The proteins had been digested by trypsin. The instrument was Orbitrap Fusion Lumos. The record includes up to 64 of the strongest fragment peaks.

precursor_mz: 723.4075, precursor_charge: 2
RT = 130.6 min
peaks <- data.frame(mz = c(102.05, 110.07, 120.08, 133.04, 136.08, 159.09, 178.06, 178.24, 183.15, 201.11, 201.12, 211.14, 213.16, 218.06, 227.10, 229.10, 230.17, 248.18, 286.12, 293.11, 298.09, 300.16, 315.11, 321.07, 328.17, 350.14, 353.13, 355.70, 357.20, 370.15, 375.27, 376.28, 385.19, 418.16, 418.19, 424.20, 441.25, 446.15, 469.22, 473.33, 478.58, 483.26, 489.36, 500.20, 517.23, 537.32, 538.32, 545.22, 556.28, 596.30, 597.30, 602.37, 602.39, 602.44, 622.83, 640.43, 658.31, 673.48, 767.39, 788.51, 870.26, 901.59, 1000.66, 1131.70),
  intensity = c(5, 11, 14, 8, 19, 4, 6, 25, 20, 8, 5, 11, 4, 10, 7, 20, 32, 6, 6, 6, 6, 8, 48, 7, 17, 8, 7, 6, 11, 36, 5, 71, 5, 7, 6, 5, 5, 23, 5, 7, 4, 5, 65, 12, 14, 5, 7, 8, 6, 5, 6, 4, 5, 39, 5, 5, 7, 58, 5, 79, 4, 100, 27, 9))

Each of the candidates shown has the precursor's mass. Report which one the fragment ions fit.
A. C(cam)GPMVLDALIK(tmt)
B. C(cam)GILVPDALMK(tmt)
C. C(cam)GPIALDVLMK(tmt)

The peptide is C(cam)GPMVLDALIK(tmt) (A). The b and y ion matches total 13 for A, 2 for B and 4 for C.

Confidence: very high
Assignments: 376.28 y1 +K(tmt) | 489.36 y2 +I | 602.44 y3 +L | 673.48 y4 +A | 788.51 y5 +D | 901.59 y6 +L | 1000.66 y7 +V | 1131.70 y8 +M | 218.06 b2 +C(cam)G | 315.11 b3 +P | 446.15 b4 +M | 545.22 b5 +V | 658.31 b6 +L | 133.04 a1 | 418.16 a4 | 517.23 a5 | 201.11 int PM-CO | 213.16 int VL | 229.10 int PM | 286.12 int GPM | 300.16 int LDA | 328.17 int PMV | 385.19 int GPMV | 441.25 int PMVL | 556.28 int PMVLD | 230.17 intact tag